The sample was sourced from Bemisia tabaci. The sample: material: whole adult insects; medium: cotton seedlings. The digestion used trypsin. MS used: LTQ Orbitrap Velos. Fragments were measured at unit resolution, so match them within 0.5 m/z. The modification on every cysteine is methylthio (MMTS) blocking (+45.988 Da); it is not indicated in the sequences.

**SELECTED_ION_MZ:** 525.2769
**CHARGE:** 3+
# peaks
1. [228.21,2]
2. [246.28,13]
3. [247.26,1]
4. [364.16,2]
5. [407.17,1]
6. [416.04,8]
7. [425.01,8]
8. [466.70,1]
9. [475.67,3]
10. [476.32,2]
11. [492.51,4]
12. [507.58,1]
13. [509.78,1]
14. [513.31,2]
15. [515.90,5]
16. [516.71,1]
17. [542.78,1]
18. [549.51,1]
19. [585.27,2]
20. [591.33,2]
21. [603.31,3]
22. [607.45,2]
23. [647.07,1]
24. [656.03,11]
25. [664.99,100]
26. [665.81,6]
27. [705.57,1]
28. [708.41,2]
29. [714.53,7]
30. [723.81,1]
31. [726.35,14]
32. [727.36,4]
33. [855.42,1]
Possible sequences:
#1 GTKRPADEKTEDVK [99%]
Mods: none
Monoisotopic mass: 1572.8107 Da
Precursor error: -1.2 ppm
Intensity explained: 81%
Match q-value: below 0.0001
Species: Bemisia tabaci
Fragment assignments: 228.21 y2-18, 246.28 y2, 416.04 y7-18^2 or y7-17^2, 425.01 y7^2, 492.51 b9^2, 591.33 y5, 656.03 b12-18^2, 664.99 b12^2, 714.53 b13^2, 726.35 b7, 727.36 b7+i